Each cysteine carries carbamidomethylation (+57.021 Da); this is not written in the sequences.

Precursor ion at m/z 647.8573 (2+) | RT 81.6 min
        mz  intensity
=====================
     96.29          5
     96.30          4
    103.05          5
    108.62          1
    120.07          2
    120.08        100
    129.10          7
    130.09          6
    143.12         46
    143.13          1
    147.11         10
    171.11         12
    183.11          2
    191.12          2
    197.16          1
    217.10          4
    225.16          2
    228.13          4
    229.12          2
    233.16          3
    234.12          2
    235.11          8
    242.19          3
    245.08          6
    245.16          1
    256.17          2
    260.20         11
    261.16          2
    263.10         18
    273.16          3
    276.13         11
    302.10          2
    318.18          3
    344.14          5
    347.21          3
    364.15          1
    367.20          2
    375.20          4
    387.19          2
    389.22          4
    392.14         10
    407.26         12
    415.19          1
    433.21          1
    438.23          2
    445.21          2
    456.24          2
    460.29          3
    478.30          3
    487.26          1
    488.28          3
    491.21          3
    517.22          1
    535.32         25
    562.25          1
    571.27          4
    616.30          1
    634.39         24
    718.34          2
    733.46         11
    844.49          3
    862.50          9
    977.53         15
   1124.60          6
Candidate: GLFDEVVGAFLK
P(correct): 99%
Could also be: none close
Mods: none
Chemical formula: C62H95N13O17
Theoretical neutral mass: 1293.6969 Da
Explained intensity: 86%
Backbone bonds with an ion: 10 of 11
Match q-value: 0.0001
From protein: Uncharacterized protein YidB (yidB, P09996)
Organism: Escherichia coli
Measured neutral mass: 1293.700 Da
Order taken from the database: G1-L2
Peak identities: {"120.08": "imm F", "129.10": "y(1)-H2O", "130.09": "y(1)-NH3", "143.12": "a(2)", "147.11": "y(1)", "171.11": "b(2)", "228.13": "VGA internal", "229.12": "EV internal", "233.16": "LF-CO internal", "235.11": "FD-CO internal", "242.19": "y(2)-H2O", "245.08": "DE internal", "256.17": "VVG internal", "260.20": "y(2)", "261.16": "LF internal", "263.10": "FD internal", "276.13": "GAF internal", "318.18": "b(3)", "344.14": "DEV internal", "375.20": "VGAF internal", "389.22": "GAFL internal", "392.14": "FDE internal", "407.26": "y(3)", "433.21": "b(4)", "460.29": "y(4)-H2O", "478.30": "y(4)", "491.21": "FDEV internal", "535.32": "y(5)", "562.25": "b(5)", "634.39": "y(6)", "733.46": "y(7)", "844.49": "y(8)-H2O", "862.50": "y(8)", "977.53": "y(9)", "1124.60": "y(10)"}

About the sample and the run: The sample originates from Escherichia coli. Proteins were digested with trypsin. Spectra were recorded on Q Exactive using HCD fragmentation.